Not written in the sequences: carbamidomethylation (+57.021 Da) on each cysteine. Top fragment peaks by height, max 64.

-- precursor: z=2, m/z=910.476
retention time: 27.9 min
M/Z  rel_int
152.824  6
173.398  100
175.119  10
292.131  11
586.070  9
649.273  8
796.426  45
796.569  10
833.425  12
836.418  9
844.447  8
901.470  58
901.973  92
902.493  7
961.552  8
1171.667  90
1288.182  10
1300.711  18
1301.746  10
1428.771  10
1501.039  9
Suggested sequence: EVYQEPIKESLVTER
P(correct): 0.90
Formula: C80H130N20O28; Theoretical neutral mass: 1818.9363 Da; Termini: one end was not made by the enzyme; Stretches of unproven order: E1-V2, P6-K8, E9-E14
Peak labels:
- 175.119: y1
- 292.131: internal YQ
- 649.273: b5
- 796.426: y13^2
- 833.425: y7
- 901.470: prec-H2O^2
- 901.973: prec-NH3^2
- 1171.667: y10
- 1300.711: y11
- 1428.771: y12

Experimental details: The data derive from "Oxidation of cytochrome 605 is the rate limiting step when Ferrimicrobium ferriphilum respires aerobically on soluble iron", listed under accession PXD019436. Source species: Ferrimicrobium acidiphilum DSM 19497. Experimental condition: run type: fraction series; strain: DSM 19497; material: cells; fraction: basic reverse phase fraction 05. For digestion, trypsin was used. Mass spectrometer: Orbitrap Fusion. Fragmentation method: HCD.